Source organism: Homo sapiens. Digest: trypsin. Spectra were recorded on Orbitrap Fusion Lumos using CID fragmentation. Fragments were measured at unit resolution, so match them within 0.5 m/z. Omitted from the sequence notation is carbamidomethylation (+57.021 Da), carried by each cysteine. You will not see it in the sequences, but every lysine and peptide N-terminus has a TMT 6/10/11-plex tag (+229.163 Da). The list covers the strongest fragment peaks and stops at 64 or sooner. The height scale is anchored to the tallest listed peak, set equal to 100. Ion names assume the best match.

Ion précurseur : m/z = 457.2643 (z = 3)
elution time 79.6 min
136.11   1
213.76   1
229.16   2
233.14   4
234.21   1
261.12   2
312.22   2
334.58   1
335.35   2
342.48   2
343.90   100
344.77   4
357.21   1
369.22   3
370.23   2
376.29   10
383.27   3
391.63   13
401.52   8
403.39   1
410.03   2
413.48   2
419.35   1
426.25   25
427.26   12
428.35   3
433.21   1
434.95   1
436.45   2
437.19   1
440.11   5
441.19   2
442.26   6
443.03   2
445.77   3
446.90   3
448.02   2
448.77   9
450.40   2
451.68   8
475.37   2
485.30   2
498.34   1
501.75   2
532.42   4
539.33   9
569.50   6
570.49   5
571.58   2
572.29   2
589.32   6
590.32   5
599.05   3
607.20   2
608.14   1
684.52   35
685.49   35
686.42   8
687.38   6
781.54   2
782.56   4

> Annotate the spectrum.
| m/z | ion |
|---|---|
| 369.22 | y3 +GHR |
| 426.25 | y4 +G |
| 589.32 | y5 +Y |
| 343.90 | y6^2 +P |
| 569.50 | b3 +LLL |
| 684.52 | b4 +D |
| 781.54 | b5 +P |
| 391.63 | b5^2 |
| 572.29 | y5-NH3 |
| 448.77 | y8-H2O^2 |
| 451.68 | parent-H2O^3 |

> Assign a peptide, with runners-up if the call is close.
LLLDPYGGHR
ID confidence: confident, 99%